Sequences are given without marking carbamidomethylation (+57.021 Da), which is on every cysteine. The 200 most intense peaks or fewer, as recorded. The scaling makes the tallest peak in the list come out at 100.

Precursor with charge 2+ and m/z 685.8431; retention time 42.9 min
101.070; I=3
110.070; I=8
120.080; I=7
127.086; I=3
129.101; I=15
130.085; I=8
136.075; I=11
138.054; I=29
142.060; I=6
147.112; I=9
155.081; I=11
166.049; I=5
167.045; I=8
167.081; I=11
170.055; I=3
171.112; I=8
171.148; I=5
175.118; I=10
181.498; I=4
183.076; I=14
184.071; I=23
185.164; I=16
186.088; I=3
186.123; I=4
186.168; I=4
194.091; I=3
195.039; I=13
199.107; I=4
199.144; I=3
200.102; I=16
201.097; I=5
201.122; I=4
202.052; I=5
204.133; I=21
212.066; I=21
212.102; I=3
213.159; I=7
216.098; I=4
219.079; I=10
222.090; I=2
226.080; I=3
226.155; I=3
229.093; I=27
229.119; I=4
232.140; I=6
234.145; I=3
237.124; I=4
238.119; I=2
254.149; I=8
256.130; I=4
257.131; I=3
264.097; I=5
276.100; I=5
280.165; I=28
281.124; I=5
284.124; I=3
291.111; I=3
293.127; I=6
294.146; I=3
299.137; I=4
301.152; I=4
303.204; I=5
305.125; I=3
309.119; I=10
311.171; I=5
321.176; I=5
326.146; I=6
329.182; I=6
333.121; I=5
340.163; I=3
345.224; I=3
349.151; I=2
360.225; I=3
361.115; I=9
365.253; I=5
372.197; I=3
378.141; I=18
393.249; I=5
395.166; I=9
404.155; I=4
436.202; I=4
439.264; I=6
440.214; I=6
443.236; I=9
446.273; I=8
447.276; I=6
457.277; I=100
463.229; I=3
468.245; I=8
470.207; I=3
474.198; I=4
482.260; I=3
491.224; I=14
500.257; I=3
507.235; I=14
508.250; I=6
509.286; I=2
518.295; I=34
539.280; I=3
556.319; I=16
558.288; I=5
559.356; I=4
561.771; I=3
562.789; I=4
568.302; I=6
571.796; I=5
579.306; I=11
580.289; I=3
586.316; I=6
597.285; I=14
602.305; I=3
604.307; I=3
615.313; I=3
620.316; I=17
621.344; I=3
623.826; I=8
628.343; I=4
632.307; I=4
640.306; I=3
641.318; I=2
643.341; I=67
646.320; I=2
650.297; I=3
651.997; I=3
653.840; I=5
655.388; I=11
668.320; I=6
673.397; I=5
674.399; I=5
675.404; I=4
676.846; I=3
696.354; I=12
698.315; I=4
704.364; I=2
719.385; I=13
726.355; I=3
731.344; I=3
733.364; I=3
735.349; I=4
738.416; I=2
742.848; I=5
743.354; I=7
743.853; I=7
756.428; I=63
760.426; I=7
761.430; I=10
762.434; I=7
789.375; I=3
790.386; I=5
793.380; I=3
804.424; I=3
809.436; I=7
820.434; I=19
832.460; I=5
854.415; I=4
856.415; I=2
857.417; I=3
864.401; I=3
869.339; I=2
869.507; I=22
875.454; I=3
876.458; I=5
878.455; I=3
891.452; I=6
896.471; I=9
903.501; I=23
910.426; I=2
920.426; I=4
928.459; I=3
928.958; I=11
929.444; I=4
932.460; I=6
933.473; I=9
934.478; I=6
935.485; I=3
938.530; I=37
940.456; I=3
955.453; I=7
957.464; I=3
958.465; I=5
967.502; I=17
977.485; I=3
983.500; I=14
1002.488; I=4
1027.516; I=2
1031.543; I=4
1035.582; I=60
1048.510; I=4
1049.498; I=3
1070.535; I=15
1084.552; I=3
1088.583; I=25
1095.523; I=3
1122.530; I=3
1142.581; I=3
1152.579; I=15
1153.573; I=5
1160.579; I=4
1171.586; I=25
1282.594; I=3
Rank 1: AQTSSSLVEFSSK (strong)
Modified residues: none; Theoretical neutral mass: 1369.6725 Da; Error: -0.6 ppm; Matched intensity: 12%; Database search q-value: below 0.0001; From protein: Protein THYLAKOID FORMATION 1 (KIW84_057457, A0A9D5AMM8); Residues: 167-179; Neutral mass: 1369.672 Da; Residues the ladder does not order: A1-Q2
Identified fragments: 1171.586 -> y11 | 200.102 -> b2 | 1070.535 -> y10 | 129.101 -> y1-H2O | 183.076 -> b2-NH3 | 983.500 -> y9 | 597.285 -> y5 | 696.354 -> y6 | 896.471 -> y8 | 147.112 -> y1 | 468.245 -> y4 | 130.085 -> y1-NH3 | 120.080 -> F immonium | 809.436 -> y7 | 321.176 -> y3 | 301.152 -> b3 | 284.124 -> b3-NH3 | 878.455 -> y8-H2O | 101.070 -> Q immonium | 234.145 -> y2 | 641.318 -> y12-H2O^2

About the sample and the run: The sample comes from Lathyrus oleraceus. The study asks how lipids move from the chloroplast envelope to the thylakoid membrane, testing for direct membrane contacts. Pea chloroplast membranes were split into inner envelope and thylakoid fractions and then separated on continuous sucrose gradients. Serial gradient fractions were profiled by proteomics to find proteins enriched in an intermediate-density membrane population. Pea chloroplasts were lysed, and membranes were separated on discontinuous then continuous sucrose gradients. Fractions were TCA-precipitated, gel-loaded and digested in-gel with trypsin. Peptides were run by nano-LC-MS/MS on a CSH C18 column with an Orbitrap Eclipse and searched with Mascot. Sample details: material: chloroplast membrane fraction; extract: sucrose gradient membrane fraction, in-gel tryptic digest. Proteolysis was carried out with trypsin. Run on Orbitrap Eclipse.